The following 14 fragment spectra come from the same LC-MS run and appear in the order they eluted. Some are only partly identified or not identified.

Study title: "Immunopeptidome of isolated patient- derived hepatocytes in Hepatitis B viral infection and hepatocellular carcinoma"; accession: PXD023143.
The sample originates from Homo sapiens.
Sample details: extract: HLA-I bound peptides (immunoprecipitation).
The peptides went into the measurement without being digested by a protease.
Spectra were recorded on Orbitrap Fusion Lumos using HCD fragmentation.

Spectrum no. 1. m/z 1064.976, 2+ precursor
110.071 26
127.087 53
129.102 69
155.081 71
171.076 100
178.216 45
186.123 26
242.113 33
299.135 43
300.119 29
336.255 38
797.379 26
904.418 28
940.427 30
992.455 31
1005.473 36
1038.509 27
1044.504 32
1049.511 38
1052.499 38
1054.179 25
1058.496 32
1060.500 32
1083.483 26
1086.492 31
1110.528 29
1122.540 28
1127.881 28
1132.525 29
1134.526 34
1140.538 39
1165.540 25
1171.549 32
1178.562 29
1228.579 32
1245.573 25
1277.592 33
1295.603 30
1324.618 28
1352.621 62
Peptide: no confident match
Measured neutral mass: 2127.937 Da

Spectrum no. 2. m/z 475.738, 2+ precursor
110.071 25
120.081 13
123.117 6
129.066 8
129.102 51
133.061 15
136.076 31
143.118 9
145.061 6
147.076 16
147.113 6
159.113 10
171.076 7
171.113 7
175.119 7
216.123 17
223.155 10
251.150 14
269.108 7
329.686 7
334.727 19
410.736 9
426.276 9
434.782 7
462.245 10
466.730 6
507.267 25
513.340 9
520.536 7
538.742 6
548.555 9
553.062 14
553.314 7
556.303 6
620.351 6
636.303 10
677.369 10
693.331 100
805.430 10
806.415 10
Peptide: SGLGEFNAR
Match probability: 0.98
Other candidates: -
Mods: none; Explained intensity: 32%; Species: Homo sapiens; Measured neutral mass: 949.461 Da
Fragment annotation: [(175.119, "y1"), (507.267, "y4"), (636.303, "y5"), (693.331, "y6"), (806.415, "y7"), (145.061, "b2"), (466.730, "parent-H2O²⁺"), (120.081, "Imm-F")]

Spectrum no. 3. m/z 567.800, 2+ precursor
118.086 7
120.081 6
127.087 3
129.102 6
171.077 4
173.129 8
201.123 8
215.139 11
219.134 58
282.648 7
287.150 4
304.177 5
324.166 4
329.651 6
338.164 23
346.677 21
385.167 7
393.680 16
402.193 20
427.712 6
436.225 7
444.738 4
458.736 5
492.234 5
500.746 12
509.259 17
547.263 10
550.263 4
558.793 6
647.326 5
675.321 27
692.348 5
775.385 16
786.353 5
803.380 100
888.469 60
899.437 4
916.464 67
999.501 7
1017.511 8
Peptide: FRENQQITV
Match probability: 0.98
Other candidates: -
Mods: none; Explained intensity: 85%; Species: Homo sapiens; Measured neutral mass: 1133.585 Da
Fragment annotation: [(118.086, "y1"), (219.134, "y2"), (304.177, "b2"), (547.263, "b4"), (675.321, "b5"), (338.164, "b5²⁺"), (803.380, "b6"), (402.193, "b6²⁺"), (916.464, "b7"), (458.736, "b7²⁺"), (1017.511, "b8"), (509.259, "b8²⁺"), (201.123, "y2-H2O"), (287.150, "b2-NH3"), (329.651, "b5-NH3²⁺"), (786.353, "b6-NH3"), (393.680, "b6-NH3²⁺"), (899.437, "b7-NH3"), (999.501, "b8-H2O"), (500.746, "b8-NH3²⁺"), (647.326, "a5"), (775.385, "a6"), (888.469, "a7"), (558.793, "parent-H2O²⁺"), (215.139, "internal IT"), (120.081, "Imm-F")]

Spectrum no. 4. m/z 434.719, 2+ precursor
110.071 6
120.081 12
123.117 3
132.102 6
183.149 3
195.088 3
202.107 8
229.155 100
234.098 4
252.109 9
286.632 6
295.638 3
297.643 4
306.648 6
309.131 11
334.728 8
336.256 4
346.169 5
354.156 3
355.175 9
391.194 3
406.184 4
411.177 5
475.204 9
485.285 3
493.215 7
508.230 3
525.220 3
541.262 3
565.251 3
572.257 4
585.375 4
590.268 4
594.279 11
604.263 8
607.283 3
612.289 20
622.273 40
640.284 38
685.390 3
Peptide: GGHGPSFPL
Match probability: 0.95
Other candidates: -
Mods: none; Explained intensity: 69%; Species: Homo sapiens; Measured neutral mass: 867.423 Da
Fragment annotation: [(132.102, "y1"), (229.155, "y2"), (252.109, "b3"), (309.131, "b4"), (406.184, "b5"), (493.215, "b6"), (640.284, "b7"), (234.098, "b3-H2O"), (475.204, "b6-H2O"), (622.273, "b7-H2O"), (612.289, "a7"), (195.088, "internal GH"), (110.071, "Imm-H"), (120.081, "Imm-F")]

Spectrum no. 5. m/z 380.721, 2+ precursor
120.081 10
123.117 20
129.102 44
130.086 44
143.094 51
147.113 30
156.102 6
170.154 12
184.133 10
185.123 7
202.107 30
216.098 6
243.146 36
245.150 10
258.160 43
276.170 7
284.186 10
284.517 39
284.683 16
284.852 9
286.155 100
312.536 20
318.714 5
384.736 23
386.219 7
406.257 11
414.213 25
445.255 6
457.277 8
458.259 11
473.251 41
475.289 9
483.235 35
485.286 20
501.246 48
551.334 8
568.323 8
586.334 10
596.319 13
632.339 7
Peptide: unidentified
Measured neutral mass: 759.427 Da

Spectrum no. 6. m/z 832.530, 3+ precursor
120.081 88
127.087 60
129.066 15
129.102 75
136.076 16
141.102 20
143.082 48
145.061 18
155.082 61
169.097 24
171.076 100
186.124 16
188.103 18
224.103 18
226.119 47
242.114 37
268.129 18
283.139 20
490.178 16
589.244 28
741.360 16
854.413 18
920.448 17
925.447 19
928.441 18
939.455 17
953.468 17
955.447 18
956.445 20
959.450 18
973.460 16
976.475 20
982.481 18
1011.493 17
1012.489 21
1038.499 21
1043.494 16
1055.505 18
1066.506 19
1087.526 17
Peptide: no peptide assigned
Measured neutral mass: 2494.568 Da

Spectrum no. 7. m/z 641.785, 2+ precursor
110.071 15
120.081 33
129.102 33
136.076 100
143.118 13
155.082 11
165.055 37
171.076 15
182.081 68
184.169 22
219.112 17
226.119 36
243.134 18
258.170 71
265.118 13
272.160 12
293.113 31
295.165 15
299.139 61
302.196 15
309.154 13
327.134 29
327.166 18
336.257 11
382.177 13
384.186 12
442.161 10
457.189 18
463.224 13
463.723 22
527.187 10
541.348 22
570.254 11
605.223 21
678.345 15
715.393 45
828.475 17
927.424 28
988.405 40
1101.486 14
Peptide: YYYDPQTGLY
Match probability: 0.85
Other candidates: -
Mods: none; Explained intensity: 42%; Species: Homo sapiens; Measured neutral mass: 1281.555 Da
Fragment annotation: [(182.081, "y1"), (295.165, "y2"), (678.345, "y6"), (327.134, "b2"), (605.223, "b4"), (988.405, "b8"), (1101.486, "b9"), (299.139, "a2"), (272.160, "internal TGL"), (309.154, "internal PQT-H2O"), (327.166, "internal PQT"), (384.186, "internal PQTG"), (442.161, "internal YYD"), (136.076, "Imm-Y")]

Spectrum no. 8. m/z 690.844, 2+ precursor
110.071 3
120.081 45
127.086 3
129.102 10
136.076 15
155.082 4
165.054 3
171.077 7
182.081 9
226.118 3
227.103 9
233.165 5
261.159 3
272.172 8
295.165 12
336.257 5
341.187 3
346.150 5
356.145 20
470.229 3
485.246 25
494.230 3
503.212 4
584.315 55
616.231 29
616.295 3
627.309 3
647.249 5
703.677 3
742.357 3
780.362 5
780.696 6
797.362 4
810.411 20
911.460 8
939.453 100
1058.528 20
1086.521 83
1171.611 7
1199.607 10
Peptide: RVNDVPEEFLY
Match probability: 0.98
Other candidates: -
Mods: none; Explained intensity: 81%; Species: Homo sapiens; Measured neutral mass: 1379.673 Da
Fragment annotation: [(182.081, "y1"), (295.165, "y2"), (485.246, "b4"), (584.315, "b5"), (341.187, "b6²⁺"), (810.411, "b7"), (939.453, "b8"), (470.229, "b8²⁺"), (1086.521, "b9"), (1199.607, "b10"), (911.460, "a8"), (1058.528, "a9"), (1171.611, "a10"), (227.103, "internal PE"), (233.165, "internal FL-CO"), (261.159, "internal FL"), (356.145, "internal PEE"), (503.212, "internal PEEF"), (616.295, "internal PEEFL"), (120.081, "Imm-F"), (136.076, "Imm-Y")]

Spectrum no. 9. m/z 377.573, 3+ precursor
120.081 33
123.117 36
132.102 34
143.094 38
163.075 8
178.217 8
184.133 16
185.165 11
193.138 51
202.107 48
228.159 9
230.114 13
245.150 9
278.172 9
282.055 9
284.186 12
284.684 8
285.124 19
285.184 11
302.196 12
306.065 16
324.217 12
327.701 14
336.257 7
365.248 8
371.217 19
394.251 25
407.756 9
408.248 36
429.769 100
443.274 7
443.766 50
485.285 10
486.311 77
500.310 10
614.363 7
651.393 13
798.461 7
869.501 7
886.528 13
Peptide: ERLRIFALL
Match probability: 0.90
Other candidates: -
Mods: none; Explained intensity: 25%; Species: Homo sapiens; Measured neutral mass: 1129.697 Da
Fragment annotation: [(132.102, "y1"), (278.172, "b4²⁺"), (408.248, "b6²⁺"), (886.528, "b7"), (443.766, "b7²⁺"), (500.310, "b8²⁺"), (651.393, "b5-NH3"), (798.461, "b6-NH3"), (869.501, "b7-NH3"), (120.081, "Imm-F")]

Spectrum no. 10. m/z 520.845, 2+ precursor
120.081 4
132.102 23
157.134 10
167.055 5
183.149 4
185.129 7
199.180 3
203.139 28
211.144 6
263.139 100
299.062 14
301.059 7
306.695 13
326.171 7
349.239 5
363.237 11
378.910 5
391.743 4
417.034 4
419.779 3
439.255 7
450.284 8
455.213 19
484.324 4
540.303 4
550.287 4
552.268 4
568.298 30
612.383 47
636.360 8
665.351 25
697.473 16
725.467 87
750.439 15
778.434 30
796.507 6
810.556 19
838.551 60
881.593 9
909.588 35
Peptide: TRLLQILAI
Match probability: 0.90
Other candidates: -
Mods: none; Explained intensity: 52%; Species: Homo sapiens; Measured neutral mass: 1039.675 Da
Fragment annotation: [(132.102, "y1"), (203.139, "y2"), (484.324, "b4"), (612.383, "b5"), (306.695, "b5²⁺"), (725.467, "b6"), (363.237, "b6²⁺"), (838.551, "b7"), (419.779, "b7²⁺"), (909.588, "b8"), (185.129, "y2-H2O"), (697.473, "a6"), (810.556, "a7"), (881.593, "a8")]

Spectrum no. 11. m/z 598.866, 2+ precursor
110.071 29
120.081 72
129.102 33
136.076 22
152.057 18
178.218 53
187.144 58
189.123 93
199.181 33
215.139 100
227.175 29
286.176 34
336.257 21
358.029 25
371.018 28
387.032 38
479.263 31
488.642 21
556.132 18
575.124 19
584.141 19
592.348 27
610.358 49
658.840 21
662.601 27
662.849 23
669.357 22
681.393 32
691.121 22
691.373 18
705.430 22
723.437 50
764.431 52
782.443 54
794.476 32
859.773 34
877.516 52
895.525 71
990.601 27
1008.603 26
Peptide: TLAPAGGTLLLLG
Match probability: 0.98
Other candidates: -
Mods: none; Explained intensity: 45%; Species: Homo sapiens; Measured neutral mass: 1195.717 Da
Fragment annotation: [(189.123, "y2"), (215.139, "b2"), (286.176, "b3"), (669.357, "b8"), (782.443, "b9"), (895.525, "b10"), (1008.603, "b11"), (764.431, "b9-H2O"), (877.516, "b10-H2O"), (990.601, "b11-H2O"), (187.144, "a2"), (199.181, "internal LL-CO"), (227.175, "internal LL")]

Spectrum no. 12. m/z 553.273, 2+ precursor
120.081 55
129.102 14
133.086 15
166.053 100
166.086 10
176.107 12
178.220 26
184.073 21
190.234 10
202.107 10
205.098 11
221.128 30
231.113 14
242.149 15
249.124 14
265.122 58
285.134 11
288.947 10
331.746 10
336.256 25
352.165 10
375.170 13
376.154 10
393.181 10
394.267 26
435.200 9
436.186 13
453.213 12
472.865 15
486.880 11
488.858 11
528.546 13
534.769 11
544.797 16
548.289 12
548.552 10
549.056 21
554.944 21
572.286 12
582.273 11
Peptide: FTFGFIQVM[Oxidation]
Match probability: 0.95
Other candidates: -
Mods: oxidation on M9; Explained intensity: 50%; Species: Homo sapiens; Measured neutral mass: 1104.531 Da
Fragment annotation: [(166.053, "y1"), (265.122, "y2"), (393.181, "y3"), (249.124, "b2"), (453.213, "b4"), (375.170, "y3-H2O"), (376.154, "y3-NH3"), (231.113, "b2-H2O"), (435.200, "b4-H2O"), (582.273, "b5-H2O"), (221.128, "a2"), (205.098, "internal FG"), (242.149, "internal IQ"), (352.165, "internal FGF"), (120.081, "Imm-F")]

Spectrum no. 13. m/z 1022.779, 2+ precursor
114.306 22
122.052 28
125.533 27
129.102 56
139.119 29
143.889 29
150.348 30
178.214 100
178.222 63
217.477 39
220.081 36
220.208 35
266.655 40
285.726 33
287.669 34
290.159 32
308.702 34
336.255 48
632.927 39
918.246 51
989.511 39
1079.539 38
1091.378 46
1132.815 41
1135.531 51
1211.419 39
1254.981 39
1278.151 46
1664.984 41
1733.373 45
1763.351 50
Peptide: unassigned
Measured neutral mass: 2043.543 Da

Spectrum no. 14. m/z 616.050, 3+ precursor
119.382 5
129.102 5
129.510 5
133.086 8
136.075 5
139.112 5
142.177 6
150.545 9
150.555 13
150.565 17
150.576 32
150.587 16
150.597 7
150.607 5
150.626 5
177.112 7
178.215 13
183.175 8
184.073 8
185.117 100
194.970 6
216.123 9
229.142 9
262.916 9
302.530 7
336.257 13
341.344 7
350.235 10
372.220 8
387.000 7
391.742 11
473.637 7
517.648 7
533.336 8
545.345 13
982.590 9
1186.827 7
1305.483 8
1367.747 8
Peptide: not identified
Measured neutral mass: 1845.128 Da